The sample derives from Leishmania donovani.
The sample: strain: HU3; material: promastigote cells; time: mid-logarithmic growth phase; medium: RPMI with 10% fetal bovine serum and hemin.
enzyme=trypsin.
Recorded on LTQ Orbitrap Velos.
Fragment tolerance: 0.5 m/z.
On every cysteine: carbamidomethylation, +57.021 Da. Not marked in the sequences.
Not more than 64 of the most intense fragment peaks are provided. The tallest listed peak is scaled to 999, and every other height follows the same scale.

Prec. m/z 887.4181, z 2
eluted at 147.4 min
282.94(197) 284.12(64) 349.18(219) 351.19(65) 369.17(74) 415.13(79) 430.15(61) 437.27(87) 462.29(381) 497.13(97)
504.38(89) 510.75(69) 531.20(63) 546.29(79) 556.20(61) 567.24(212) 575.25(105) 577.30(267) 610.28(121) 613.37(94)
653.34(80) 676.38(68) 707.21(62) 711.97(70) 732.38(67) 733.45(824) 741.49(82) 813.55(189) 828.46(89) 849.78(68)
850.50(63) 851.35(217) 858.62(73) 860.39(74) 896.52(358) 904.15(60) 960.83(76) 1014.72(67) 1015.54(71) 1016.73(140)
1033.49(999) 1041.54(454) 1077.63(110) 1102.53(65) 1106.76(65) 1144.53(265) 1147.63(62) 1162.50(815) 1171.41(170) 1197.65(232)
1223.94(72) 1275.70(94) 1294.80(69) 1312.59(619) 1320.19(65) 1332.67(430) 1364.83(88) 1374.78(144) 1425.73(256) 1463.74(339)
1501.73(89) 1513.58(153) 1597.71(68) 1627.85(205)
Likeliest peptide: FYMGLEHYGVDLSDK [secure, 99%]
PTMs: none
Elemental formula: C81H116N18O25S
Calculated monoisotopic mass: 1772.8080 Da
From protein: EF-hand domain pair family protein (CGC20_28105, A0A3Q8IRB5)
Location: 57-71
Order not fixed by the main ion series: F1-Y2, S13-D14
Interpreted peaks:
282.94(197) [?] 284.12(64) [?] 349.18(219) [y3] 351.19(65) [?] 369.17(74) [?] 415.13(79) [?] 430.15(61) [?] 437.27(87) [?] 462.29(381) [y4] 497.13(97) [?]
504.38(89) [?] 510.75(69) [?] 531.20(63) [?] 546.29(79) [?] 556.20(61) [?] 567.24(212) [?] 575.25(105) [?] 577.30(267) [y5] 610.28(121) [?] 613.37(94) [?]
653.34(80) [?] 676.38(68) [y6] 707.21(62) [?] 711.97(70) [?] 732.38(67) [y13^2+] 733.45(824) [y7] 741.49(82) [b6] 813.55(189) [?] 828.46(89) [?] 849.78(68) [?]
850.50(63) [a7] 851.35(217) [?] 858.62(73) [?] 860.39(74) [b7-H2O] 896.52(358) [y8] 904.15(60) [?] 960.83(76) [?] 1014.72(67) [?] 1015.54(71) [y9-H2O] 1016.73(140) [?]
1033.49(999) [y9] 1041.54(454) [b8] 1077.63(110) [?] 1102.53(65) [?] 1106.76(65) [?] 1144.53(265) [y10-H2O] 1147.63(62) [?] 1162.50(815) [y10] 1171.41(170) [?] 1197.65(232) [b10]
1223.94(72) [?] 1275.70(94) [y11] 1294.80(69) [?] 1312.59(619) [b11] 1320.19(65) [?] 1332.67(430) [y12] 1364.83(88) [?] 1374.78(144) [?] 1425.73(256) [b12] 1463.74(339) [y13]
1501.73(89) [?] 1513.58(153) [?] 1597.71(68) [?] 1627.85(205) [b14]